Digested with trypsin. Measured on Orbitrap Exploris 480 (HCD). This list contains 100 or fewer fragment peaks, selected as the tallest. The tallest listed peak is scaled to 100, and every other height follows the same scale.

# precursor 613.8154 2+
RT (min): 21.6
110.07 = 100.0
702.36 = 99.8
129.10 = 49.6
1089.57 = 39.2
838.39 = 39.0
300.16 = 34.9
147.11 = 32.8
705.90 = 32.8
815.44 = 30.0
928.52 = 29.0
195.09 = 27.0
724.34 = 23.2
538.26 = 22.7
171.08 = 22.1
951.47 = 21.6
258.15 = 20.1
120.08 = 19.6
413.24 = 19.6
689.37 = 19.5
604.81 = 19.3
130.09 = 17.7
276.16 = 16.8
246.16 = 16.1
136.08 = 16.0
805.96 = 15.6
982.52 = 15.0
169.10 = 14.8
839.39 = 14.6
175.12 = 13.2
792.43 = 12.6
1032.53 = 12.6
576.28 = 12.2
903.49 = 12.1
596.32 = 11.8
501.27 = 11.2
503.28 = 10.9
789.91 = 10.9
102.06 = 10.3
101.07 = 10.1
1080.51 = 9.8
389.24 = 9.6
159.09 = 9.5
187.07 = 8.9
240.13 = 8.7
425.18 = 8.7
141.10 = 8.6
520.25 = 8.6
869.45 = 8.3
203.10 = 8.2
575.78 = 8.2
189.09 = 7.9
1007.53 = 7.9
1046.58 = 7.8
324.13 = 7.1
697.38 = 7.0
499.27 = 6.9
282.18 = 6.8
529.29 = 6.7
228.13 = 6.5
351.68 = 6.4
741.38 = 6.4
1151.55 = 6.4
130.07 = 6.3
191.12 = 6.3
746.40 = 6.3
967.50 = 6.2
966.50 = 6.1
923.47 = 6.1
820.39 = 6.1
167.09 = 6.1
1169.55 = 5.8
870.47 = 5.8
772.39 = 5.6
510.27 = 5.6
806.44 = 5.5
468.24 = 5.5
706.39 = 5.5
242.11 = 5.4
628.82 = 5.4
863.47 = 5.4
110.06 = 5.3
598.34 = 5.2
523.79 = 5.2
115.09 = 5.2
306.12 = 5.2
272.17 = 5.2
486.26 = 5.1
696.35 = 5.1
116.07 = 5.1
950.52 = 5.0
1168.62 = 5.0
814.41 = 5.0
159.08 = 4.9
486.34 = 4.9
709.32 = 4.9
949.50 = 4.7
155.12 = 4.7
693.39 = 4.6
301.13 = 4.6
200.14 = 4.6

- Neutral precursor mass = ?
  Mass (neutral) 1225.616 Da, computed as (m/z − 1.00728) × 2.

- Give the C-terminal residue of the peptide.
  Lysine (K)

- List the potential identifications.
  HGETLWNLEK - 99%

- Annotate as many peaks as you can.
  147.11 [y1 +K], 276.16 [y2 +E], 389.24 [y3 +L], 503.28 [y4 +N], 689.37 [y5 +W], 903.49 [y7 +TL], 1032.53 [y8 +E], 1089.57 [y9 +G], 195.09 [b2 +HG], 324.13 [b3 +E], 425.18 [b4 +T], 538.26 [b5 +L], 724.34 [b6 +W], 838.39 [b7 +N], 951.47 [b8 +L], 1080.51 [b9 +E], 129.10 [y1-H2O], 130.09 [y1-NH3], 258.15 [y2-H2O], 486.26 [y4-NH3], 306.12 [b3-H2O], 520.25 [b5-H2O], 820.39 [b7-H2O], 167.09 [a2], 510.27 [a5], 696.35 [a6], 604.81 [p-H2O 2+], 102.06 [immonium E], 110.07 [immonium H], 159.09 [immonium W]
Looks chimeric with: DAILLPNTSGAR/2 at m/z 614.35, with 175.12 [y1], 187.07 [b2], 246.16 [y2], 300.16 [b3], 702.36 [y7], 815.44 [y8], 928.52 [y9], 982.52 [b10]